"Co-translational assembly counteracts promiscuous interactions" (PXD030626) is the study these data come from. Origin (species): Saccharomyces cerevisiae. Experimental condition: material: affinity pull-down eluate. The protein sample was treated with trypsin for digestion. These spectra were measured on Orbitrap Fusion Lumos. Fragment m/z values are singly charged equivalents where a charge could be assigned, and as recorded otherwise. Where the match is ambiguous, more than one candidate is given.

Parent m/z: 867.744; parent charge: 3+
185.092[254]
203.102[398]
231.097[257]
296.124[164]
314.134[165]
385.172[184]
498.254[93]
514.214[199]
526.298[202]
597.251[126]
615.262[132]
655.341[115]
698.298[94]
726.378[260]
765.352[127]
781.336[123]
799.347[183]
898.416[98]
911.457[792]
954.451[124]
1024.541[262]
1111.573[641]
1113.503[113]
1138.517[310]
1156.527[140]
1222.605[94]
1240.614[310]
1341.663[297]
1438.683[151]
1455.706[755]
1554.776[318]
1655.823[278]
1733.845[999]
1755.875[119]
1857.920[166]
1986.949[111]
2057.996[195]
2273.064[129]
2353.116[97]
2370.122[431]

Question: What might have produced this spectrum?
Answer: {"TEPSEAETTTVNTESLGQAEHEIK": 0.99}

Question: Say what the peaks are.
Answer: 185.092 int PS; 203.102 a_2+; 231.097 b_2+; 296.124 int EPS-H2O; 314.134 int EPS; 385.172 int PSEA; 514.214 int PSEAE; 526.298 y_4+; 597.251 b_6-H2O+; 615.262 b_6+; 655.341 y_5+; 726.378 y_6+; 911.457 y_8+; 1024.541 y_9+; 1111.573 y_10+; 1222.605 y_11-H2O+; 1240.614 y_11+; 1341.663 y_12+; 1438.683 y_13-NH3+; 1455.706 y_13+; 1554.776 y_14+; 1655.823 y_15+; 1857.920 y_17+; 1986.949 y_18+; 2057.996 y_19+; 2353.116 y_22-H2O+

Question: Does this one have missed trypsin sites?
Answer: No site was missed.

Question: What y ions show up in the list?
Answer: y4, y5, y6, y8, y9, y10, y11, y12, y13, y14, y15, y17, y18 and y19.